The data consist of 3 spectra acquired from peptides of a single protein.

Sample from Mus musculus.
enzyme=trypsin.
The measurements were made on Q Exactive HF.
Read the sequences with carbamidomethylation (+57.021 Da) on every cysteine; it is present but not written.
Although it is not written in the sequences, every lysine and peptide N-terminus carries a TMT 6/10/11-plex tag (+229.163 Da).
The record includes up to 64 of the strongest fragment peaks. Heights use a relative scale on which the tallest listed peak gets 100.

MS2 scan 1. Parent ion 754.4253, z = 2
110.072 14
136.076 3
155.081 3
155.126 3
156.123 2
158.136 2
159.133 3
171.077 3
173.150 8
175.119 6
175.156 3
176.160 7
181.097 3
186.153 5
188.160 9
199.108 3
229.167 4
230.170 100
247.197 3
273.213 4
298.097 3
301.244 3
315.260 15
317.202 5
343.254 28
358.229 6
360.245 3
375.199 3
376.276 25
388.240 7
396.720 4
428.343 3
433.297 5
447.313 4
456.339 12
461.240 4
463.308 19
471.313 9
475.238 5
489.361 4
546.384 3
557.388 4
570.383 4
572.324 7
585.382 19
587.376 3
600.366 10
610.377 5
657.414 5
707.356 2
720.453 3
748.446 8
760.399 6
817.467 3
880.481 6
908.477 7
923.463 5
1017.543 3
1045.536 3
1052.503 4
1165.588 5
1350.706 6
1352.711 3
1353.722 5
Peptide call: LIEYCHSK (confidence 99%)
What each peak is: 376.28 y1 +K | 463.31 y2 +S | 600.37 y3 +H | 760.40 y4 +C | 923.46 y5 +Y | 1052.50 y6 +E | 1165.59 y7 +I | 343.25 b1 +L | 456.34 b2 +I | 585.38 b3 +E | 748.45 b4 +Y | 908.48 b5 +C | 1045.54 b6 +H | 315.26 a1 | 428.34 a2 | 557.39 a3 | 720.45 a4 | 880.48 a5 | 1017.54 a6 | 110.07 H immonium | 136.08 Y immonium | 230.17 tag ion

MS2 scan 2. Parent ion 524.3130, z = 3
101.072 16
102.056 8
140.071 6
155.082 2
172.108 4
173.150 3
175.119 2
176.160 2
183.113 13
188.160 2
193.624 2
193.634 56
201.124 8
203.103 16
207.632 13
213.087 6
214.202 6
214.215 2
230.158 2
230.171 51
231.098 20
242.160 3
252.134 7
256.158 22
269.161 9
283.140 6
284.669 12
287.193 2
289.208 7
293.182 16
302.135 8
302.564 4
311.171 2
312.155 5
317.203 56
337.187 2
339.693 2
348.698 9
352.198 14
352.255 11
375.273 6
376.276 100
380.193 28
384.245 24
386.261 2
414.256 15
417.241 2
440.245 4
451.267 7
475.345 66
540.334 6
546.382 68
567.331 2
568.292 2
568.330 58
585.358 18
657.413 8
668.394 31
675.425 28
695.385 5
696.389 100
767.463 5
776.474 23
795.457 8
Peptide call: SPPGQVTEAVK (confidence 99%)
What each peak is: 376.28 y1 +K | 475.35 y2 +V | 546.38 y3 +A | 675.43 y4 +E | 776.47 y5 +T | 317.20 b1 +S | 414.26 b2 +P | 568.33 b4 +PG | 696.39 b5 +Q | 795.46 b6 +V | 657.41 y4-H2O | 289.21 a1 | 386.26 a2 | 540.33 a4 | 668.39 a5 | 767.46 a6 | 155.08 internal-PG | 183.11 internal-VT-H2O | 201.12 internal-VT | 203.10 internal-TE-CO | 213.09 internal-TE-H2O | 231.10 internal-TE | 252.13 internal-PPG | 283.14 internal-PGQ | 302.14 internal-TEA | 380.19 internal-PPGQ | 101.07 Q immonium | 102.06 E immonium | 230.17 tag ion

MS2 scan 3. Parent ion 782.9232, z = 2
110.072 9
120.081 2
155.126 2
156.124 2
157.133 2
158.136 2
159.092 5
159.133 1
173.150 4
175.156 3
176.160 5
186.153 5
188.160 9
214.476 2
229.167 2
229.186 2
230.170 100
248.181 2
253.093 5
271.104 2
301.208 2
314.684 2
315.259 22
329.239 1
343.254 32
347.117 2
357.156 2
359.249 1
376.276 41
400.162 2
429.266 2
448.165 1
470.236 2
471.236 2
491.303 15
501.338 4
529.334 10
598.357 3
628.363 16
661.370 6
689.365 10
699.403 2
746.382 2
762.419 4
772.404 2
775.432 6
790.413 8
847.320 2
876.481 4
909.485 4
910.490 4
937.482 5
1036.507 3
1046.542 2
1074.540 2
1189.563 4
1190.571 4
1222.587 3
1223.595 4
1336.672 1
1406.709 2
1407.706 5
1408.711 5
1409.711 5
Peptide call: LWCTFHDK (confidence 99%)
What each peak is: 376.28 y1 +K | 491.30 y2 +D | 628.36 y3 +H | 775.43 y4 +F | 876.48 y5 +T | 1036.51 y6 +C | 1222.59 y7 +W | 343.25 b1 +L | 529.33 b2 +W | 689.37 b3 +C | 790.41 b4 +T | 937.48 b5 +F | 1074.54 b6 +H | 1189.56 b7 +D | 359.25 y1-NH3 | 772.40 b4-H2O | 315.26 a1 | 501.34 a2 | 661.37 a3 | 762.42 a4 | 909.49 a5 | 1046.54 a6 | 253.09 internal-HD | 347.12 internal-WC | 400.16 internal-FHD | 448.17 internal-WCT | 110.07 H immonium | 120.08 F immonium | 159.09 W immonium | 230.17 tag ion | 910.49 a5 M+1 | 1190.57 b7 M+1 | 1223.60 y7 M+1

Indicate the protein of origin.
Aldo-keto reductase family 1 member B1 (Akr1b1, P45376).

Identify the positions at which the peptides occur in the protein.
SPPGQVTEAVK (23-33), LWCTFHDK (79-86), LIEYCHSK (196-203).

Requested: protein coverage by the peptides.
That is 27 of 316 residues, so 9%.